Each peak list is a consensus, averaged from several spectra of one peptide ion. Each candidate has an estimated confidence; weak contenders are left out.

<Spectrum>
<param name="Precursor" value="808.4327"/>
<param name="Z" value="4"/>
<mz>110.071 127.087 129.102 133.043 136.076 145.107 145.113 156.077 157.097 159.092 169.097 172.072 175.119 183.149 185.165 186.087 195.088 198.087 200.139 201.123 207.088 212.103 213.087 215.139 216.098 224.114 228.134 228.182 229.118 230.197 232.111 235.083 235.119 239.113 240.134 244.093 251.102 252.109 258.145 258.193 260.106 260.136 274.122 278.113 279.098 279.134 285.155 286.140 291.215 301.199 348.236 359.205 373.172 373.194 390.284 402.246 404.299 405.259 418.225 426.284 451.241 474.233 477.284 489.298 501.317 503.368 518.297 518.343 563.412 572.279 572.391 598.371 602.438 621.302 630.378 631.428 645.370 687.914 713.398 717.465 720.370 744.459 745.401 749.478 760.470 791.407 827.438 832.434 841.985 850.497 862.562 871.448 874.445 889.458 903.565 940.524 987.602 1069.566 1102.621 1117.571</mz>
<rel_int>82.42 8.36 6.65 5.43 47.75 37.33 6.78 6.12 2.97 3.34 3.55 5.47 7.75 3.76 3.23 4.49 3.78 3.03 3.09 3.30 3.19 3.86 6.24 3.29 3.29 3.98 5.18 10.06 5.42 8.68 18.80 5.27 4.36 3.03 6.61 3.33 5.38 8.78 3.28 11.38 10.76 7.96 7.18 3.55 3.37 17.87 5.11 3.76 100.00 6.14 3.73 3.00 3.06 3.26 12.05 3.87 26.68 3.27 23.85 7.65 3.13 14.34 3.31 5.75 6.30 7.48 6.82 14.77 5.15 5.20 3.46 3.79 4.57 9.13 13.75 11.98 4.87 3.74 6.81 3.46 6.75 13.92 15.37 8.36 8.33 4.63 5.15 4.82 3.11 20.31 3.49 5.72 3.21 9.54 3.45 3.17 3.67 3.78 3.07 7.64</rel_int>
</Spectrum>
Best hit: [iTRAQ4plex]-IC[Carbamidomethyl]VIDSGIDYNHPDLK[iTRAQ4plex]DNIELNLK[iTRAQ4plex], probability 99%
Modified residues: an iTRAQ 4-plex tag on the N-terminus, carbamidomethylation on C2, an iTRAQ 4-plex tag on K16 and an iTRAQ 4-plex tag on K24
Theoretical neutral mass: 3229.7018 Da
Explained intensity: 68%
Bonds covered: 17 of 23
Taxon: Plasmodium falciparum
Marked peaks: imm(H) (110.071); imm(C(cam)) (133.043); imm(Y) (136.076); whole tag (145.107); int(NI-CO) (200.139); int(ID-CO) (201.123); int(PD) (213.087); int(NH-CO) (224.114); int(NI) (228.134); int(ID) (229.118); a1 (230.197); int(C[Carbamidomethyl]V-CO) (232.111); int(HP) (235.119); int(SGI-H2O) (240.134); int(DY-CO) (251.102); int(NH) (252.109); int(SGI) (258.145); b1 (258.193); int(C[Carbamidomethyl]V) (260.106); int(YN) (278.113); int(DY) (279.098); int(GID) (286.140); y1 (291.215); int(IDSG) (373.172); int(C[Carbamidomethyl]VI) (373.194); y2 (404.299); b2 (418.225); a3 (489.298); y3-NH3 (501.317); y3 (518.343); int(PDLK[iTRAQ4plex]) (598.371); b4 (630.378); y4 (631.428); y9²⁺ (687.914); int(PDLK[iTRAQ4plex]D) (713.398); y10²⁺ (744.459); b5 (745.401); y5 (760.470); int(PDLK[iTRAQ4plex]DN) (827.438); b6 (832.434); y12-NH3²⁺ (841.985); y12²⁺ (850.497); b7-H2O (871.448); b7 (889.458); y7 (987.602); y8 (1102.621); b9 (1117.571)

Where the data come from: The sample derives from Plasmodium falciparum. Precursors were fragmented using HCD.